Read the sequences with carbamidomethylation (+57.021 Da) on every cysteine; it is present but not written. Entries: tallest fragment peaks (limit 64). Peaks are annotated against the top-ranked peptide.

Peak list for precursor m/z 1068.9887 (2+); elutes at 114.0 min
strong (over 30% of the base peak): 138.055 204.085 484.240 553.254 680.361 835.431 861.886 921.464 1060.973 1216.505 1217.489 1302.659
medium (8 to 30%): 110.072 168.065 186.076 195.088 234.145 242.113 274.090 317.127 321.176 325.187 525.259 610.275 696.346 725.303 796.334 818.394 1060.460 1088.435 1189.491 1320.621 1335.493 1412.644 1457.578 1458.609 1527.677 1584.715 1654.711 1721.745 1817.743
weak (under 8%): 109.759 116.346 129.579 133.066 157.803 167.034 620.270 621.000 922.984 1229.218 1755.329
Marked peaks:
mz,ion
234.145,y2 +SK
321.176,y3 +S
484.240,y4 +Y
680.361,y6 +PV
921.464,y9 +PGS
525.259,y10 2+ +Q
1412.644,y13 +AEY
1527.677,y14 +N(+0.98)
1584.715,y15 +G
1721.745,y16 +H
317.127,b3 +GVC
553.254,b5 +VH
610.275,b6 +G
725.303,b7 +N(+0.98)
796.334,b8 +A
1088.435,b10 +EY
1216.505,b11 +Q
1060.460,prec-NH3 2+
195.088,int(HG)
242.113,int(PGS)
110.072,imm. H
Possible identities:
1. GVCVHGN(+0.98)AEYQPGSPVYSSK	confident, 99%
Mods: deamidation on N7 | Calculated mass: 2135.9582 Da | Cleavages seen: 12 of 19 | Protein: Mucin-2 (MUC2, Q02817) | Residues the ladder does not order: G1-C3, E9-Y10, P12-S14, P15-V16, S19-K20

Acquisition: The sample was taken from Homo sapiens. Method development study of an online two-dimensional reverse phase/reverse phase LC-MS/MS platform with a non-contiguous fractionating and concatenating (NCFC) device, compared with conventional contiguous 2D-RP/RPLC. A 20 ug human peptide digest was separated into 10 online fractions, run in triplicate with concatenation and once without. The sample: fraction: 10. Enzyme used for proteolysis: trypsin. Fragmentation | HCD.